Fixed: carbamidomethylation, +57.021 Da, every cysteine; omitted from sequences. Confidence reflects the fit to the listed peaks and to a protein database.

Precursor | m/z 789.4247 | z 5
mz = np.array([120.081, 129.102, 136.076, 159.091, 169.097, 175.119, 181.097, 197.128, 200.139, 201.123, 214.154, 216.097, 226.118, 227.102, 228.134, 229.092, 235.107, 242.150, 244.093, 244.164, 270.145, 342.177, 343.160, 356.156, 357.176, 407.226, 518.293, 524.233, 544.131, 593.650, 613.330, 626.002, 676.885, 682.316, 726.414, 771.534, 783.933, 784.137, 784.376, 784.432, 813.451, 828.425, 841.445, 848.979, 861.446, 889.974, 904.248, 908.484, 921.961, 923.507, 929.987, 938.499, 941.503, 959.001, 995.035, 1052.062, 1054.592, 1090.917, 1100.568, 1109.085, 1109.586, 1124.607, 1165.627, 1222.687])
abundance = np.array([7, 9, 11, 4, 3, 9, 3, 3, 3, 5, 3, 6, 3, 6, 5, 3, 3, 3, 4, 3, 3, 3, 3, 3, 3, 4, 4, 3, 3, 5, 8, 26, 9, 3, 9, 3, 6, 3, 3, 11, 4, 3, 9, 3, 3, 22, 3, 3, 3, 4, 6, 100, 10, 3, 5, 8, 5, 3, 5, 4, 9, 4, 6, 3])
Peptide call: KIQDAGLSQISVTNSAINNLPPDVDLVITHRDLTER (probable, 90%)
Formula: C169H284N50O58; Theoretical neutral mass: 3942.0811 Da; Matched intensity: 76%; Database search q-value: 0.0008; From protein: PTS system mannitol-specific EIICBA component (mtlA, P00550); Neutral mass: 3942.087 Da; Order taken from the database: K1-G6, S11-A16, V24-D25, L26-D32, L33-E35
Assignments: 938.50 = y(16)(2+), 626.00 = y(16)(3+), 889.97 = y(15)(2+), 784.43 = y(13)(2+) M+1, 941.50 = b(9), 1109.59 = y(19)(2+) M+1, 841.45 = y(14)(2+), 726.41 = b(7), 175.12 = y(1), 676.89 = y(11)(2+), 1052.06 = y(18)(2+), 613.33 = b(6), 1165.63 = y(20)(2+), 216.10 = internal-SQ, 929.99 = y(16)-NH3(2+), 783.93 = y(13)(2+), 593.65 = y(15)(3+), 201.12 = internal-LS, 995.04 = y(17)(2+), 1100.57 = y(19)-NH3(2+), 1054.59 = b(10), 228.13 = internal-IN, 244.09 = internal-QD, 407.23 = b(8)(2+), 813.45 = b(8), 1109.09 = y(19)(2+), 518.29 = y(4), 229.09 = internal-NN, 242.15 = internal-IQ, 270.15 = b(5)-NH3(2+), 1222.69 = b(12)-H2O, 214.15 = internal-IQ-CO, 524.23 = internal-PPDVD, 357.18 = internal-IQD, 200.14 = internal-IN-CO, 342.18 = internal-INN

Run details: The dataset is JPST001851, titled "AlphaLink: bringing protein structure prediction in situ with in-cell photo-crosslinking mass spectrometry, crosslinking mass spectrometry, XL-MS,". Origin (species): Escherichia coli. Escherichia coli K12 cells were grown with the photo-reactive amino acid photo-leucine and UV crosslinked in vivo; the membrane fraction was digested and crosslinked peptides enriched by strong cation exchange and size-exclusion chromatography. The crosslinks serve as distance restraints for AlphaLink, a modified AlphaFold2 that integrates experimental contacts into structure prediction. The proteins were cleaved with trypsin. For these measurements the instrument was Orbitrap Fusion Lumos.